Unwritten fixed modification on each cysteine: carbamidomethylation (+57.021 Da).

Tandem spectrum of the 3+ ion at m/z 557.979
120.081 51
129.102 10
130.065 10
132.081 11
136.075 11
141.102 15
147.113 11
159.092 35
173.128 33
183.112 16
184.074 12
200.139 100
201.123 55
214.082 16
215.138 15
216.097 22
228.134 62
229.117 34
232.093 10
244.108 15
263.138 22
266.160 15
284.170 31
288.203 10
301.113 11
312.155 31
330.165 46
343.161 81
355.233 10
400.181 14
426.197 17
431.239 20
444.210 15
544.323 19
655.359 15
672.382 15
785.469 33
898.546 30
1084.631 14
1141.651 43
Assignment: ISGSSVGWLIQLFHK 99%
Mods: none; Formula: C79H122N20O20; Calculated monoisotopic mass: 1670.9144 Da; Bonds covered: 10 of 14; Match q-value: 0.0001; Observed mass: 1670.915 Da; Order not fixed by the main ion series: I1-S2, G3-V6
Matched peaks: 120.08 = imm. F, 129.10 = y1-H2O, 147.11 = y1, 159.09 = imm. W, 173.13 = a2, 183.11 = b2-H2O, 201.12 = b2, 214.08 = int. SGS-H2O, 232.09 = int. SGS, 244.11 = int. GW, 266.16 = y2-H2O, 284.17 = y2, 355.23 = int. LIQ, 431.24 = y3, 544.32 = y4, 655.36 = y5-NH3, 672.38 = y5, 785.47 = y6, 898.55 = y7, 1084.63 = y8, 1141.65 = y9

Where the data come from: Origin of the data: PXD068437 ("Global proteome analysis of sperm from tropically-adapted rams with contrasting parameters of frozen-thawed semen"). Derived from Ovis aries. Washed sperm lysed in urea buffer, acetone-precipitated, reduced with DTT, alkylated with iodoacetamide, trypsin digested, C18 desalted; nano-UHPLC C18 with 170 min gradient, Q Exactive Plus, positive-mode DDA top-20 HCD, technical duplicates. Sample details: strain: hair sheep. The digesting enzyme was trypsin. Tandem mass spectra were obtained on Q Exactive Plus.